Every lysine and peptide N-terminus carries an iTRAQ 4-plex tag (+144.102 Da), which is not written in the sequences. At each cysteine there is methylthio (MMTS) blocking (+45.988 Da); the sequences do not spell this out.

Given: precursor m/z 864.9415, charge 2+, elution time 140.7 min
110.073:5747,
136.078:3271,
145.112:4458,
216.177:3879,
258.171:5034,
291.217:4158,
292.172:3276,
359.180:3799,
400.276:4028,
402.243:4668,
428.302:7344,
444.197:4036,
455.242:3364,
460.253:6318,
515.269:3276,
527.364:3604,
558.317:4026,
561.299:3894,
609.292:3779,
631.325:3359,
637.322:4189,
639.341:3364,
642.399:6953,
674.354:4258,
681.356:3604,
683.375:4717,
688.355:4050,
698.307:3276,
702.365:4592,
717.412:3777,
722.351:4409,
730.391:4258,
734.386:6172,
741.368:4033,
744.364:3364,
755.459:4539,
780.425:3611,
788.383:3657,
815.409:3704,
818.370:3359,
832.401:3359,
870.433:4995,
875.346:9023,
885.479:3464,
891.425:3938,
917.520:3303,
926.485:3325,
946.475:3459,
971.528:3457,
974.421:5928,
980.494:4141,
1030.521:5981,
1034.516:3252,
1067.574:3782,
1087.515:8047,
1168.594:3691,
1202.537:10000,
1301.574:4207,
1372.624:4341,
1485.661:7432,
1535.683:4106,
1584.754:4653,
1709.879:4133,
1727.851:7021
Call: VLAVDLVGPYYCAR
Est. probability: 0.90
Chemical formula: C76[13C]3H125N18[15N]O20S2; Calculated mass: 1727.8861 Da; Intensity explained: 20%; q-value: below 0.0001; Neutral mass: 1727.868 Da
Peak identities:
875.346	y7
974.421	y8
1087.515	y9
1202.537	y10
1372.624	y12
428.302	b3
527.364	b4
642.399	b5
136.078	imm Y

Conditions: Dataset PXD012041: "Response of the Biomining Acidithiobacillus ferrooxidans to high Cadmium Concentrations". Sampled organism(s): Acidithiobacillus ferrooxidans ATCC 53993. The sample was digested using trypsin. The data come from TripleTOF 5600.